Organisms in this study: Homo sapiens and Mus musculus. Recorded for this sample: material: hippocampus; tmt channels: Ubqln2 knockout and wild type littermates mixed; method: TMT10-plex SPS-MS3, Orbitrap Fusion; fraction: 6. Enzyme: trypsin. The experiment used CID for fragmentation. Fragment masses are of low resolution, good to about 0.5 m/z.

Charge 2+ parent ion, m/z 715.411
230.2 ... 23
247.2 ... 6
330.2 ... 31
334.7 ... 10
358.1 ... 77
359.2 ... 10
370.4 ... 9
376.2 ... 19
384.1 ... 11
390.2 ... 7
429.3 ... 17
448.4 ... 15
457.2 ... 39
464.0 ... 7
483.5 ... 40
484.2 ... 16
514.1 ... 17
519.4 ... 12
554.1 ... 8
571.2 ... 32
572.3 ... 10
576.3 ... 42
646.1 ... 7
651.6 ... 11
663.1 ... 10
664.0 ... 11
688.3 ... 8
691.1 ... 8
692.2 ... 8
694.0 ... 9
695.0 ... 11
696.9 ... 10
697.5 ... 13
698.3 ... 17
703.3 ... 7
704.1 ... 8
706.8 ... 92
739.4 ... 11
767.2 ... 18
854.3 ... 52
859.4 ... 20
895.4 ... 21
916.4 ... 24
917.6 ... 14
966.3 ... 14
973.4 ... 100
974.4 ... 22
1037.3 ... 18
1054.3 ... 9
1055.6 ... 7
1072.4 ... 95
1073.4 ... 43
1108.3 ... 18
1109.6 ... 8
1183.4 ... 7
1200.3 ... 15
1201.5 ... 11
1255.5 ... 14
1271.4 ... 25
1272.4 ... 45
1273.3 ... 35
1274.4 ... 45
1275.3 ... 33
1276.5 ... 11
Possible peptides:
  (+229.16)-QVGGPVQAAAFR - 99%
Elemental formula: C61[13C]4H105N18[15N]O17; Theoretical neutral mass: 1428.8040 Da; Share of listed intensity explained: 49%; Bond coverage: 10 of 11; Measured neutral mass: 1428.807 Da
Assigned peaks:
y10	973.4
y11	1072.4
b1	358.1
y11 M+1	1073.4
b2	457.2
b4	571.2
a1	330.2
y9	916.4
y10 M+1	974.4
b7	895.4
y8	859.4
b10	1108.3
b9	1037.3
b6	767.2
b3	514.1
a2	429.3
b8	966.3
y9 M+1	917.6
b11	1255.5
b4 M+1	572.3
b1 M+1	359.2
y6	663.1
b4-NH3	554.1
y6-NH3	646.1
y11-NH3	1055.6
y4	464.0